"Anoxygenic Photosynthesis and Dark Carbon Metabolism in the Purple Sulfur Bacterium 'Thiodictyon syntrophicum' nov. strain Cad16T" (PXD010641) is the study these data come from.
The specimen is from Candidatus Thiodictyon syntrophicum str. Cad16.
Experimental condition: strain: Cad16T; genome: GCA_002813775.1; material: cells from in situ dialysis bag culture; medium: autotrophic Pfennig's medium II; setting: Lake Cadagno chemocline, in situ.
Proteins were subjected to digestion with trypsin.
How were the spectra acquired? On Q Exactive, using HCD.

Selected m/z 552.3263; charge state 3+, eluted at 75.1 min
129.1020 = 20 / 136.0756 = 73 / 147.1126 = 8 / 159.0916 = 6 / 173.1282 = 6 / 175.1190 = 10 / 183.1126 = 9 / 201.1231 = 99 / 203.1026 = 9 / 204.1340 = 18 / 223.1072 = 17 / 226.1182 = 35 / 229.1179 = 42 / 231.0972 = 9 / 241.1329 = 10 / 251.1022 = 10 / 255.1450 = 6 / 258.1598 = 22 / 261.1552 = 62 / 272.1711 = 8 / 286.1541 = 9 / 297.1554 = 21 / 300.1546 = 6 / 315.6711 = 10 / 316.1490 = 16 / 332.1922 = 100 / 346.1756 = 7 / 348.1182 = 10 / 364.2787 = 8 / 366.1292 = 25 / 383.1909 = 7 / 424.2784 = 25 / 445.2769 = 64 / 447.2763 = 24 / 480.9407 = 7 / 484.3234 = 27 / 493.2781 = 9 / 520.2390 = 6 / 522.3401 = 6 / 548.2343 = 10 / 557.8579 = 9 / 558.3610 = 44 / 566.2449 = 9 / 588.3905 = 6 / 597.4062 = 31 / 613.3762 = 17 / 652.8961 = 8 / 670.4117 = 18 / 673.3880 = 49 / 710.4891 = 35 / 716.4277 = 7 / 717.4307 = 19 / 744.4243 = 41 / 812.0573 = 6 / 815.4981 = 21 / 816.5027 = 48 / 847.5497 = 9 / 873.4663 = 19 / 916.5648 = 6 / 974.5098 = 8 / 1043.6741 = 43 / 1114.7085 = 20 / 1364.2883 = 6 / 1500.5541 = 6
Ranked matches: {"DLSPQAPVHLLVIPR": "99%"}
Theoretical neutral mass: 1653.9566 Da
Mass error: +0.3 ppm
Protein: Histidine triad nucleotide-binding protein (THSYN_15630, A0A2K8U9G5)
Location: 30-44
Observed mass: 1653.957 Da
Order not shown by the fragments: D1-L2, P4-Q5, P7-V8, V12-I13
Peak assignments: {"201.1231": "a2", "1043.6741": "y9", "229.1179": "b2", "710.4891": "y6", "597.4062": "y5", "484.3234": "y4", "424.2784": "y7 2+", "447.2763": "y12 3+", "297.1554": "int(PQA)", "1114.7085": "y10", "670.4117": "y12 2+", "613.3762": "y11-NH3 2+", "316.1490": "b3", "175.1190": "y1", "493.2781": "int(PQAPV)", "557.8579": "y10 2+", "847.5497": "y7", "272.1711": "y2", "522.3401": "y9 2+", "255.1450": "y2-NH3"}
Likely interfering peptide: YSDLSLTEADLIAGGK [z=3] - y1 147.1126, y2 204.1340, b2 251.1022, y3 261.1552, y4 332.1922, b3 366.1292, y5 445.2769, y6 558.3610, b5 566.2449, y7 673.3880, y8 744.4243, y9 873.4663, y10 974.5098